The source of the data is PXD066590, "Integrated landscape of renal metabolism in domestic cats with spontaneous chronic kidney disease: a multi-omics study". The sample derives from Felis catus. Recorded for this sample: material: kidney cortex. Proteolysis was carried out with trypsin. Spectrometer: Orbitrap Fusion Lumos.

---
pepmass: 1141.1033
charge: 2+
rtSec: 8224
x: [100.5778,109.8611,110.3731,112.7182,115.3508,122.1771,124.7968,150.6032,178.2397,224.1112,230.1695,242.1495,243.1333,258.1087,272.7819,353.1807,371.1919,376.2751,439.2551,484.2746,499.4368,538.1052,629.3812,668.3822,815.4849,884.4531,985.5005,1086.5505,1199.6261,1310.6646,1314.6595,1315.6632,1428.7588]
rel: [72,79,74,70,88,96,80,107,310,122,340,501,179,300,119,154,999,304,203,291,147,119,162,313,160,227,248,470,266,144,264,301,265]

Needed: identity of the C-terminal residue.
Lysine [K].

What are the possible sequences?
IQEIIEQLDITTSEYEK(tmt) (99%)

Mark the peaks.
376.2751 [y1], 668.3822 [y3], 884.4531 [y5], 985.5005 [y6], 1086.5505 [y7], 1199.6261 [y8], 1314.6595 [y9], 242.1495 [b2], 371.1919 [b3], 484.2746 [b4], 353.1807 [b3-H2O], 243.1333 [int(EI)], 258.1087 [int(QE)], 230.1695 [whole tag], 1315.6632 [y9 isotope]

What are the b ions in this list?
b2, b3 and b4.

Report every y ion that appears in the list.
y1, y3, y5, y6, y7, y8 and y9.